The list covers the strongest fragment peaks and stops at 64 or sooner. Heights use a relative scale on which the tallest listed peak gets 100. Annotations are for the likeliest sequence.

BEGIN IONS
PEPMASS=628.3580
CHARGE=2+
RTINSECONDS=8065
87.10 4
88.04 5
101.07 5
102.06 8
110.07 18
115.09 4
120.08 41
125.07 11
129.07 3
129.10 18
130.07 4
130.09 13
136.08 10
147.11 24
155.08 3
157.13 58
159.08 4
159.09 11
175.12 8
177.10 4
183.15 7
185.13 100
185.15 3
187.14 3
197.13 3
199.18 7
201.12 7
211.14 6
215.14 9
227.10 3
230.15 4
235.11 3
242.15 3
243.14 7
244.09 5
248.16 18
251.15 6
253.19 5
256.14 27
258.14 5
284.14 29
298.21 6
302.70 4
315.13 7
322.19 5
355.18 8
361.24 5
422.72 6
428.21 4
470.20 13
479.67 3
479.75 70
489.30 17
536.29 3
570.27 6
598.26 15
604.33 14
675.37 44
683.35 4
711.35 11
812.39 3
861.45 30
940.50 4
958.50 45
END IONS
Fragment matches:
147.11	y1
248.16	y2
361.24	y3
489.30	y5
604.33	y6
675.37	y7
861.45	y8
958.50	y9
479.75	y9²⁺
536.29	y10²⁺
185.13	b2
298.21	b3
129.10	y1-H2O
130.09	y1-NH3
230.15	y2-H2O
422.72	y8-NH3²⁺
157.13	a2
101.07	int(GA-CO)
129.07	int(GA)
183.15	int(LP-CO)
187.14	int(IT-CO)
197.13	int(IT-H2O)
211.14	int(LP)
215.14	int(IT)
242.15	int(GAI)
244.09	int(ADG)
256.14	int(PW-CO)
284.14	int(PW)
315.13	int(ADGA)
355.18	int(PWA)
470.20	int(PWAD)
598.26	int(PWADGA)
88.04	D immonium
159.09	W immonium
Call: ALLPWADGAITK [99%]
Modifications: none | Calculated mass: 1254.6972 Da | Explained intensity: 75% | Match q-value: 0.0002 | Source protein: Probable glutamine--tRNA ligase (qars-1, O62431) | Residues: 152-163 | Species: Caenorhabditis elegans

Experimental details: The study covers Caenorhabditis elegans and Homo sapiens. The proteins had been digested by trypsin. Instrument and fragmentation method: Q Exactive HF, HCD.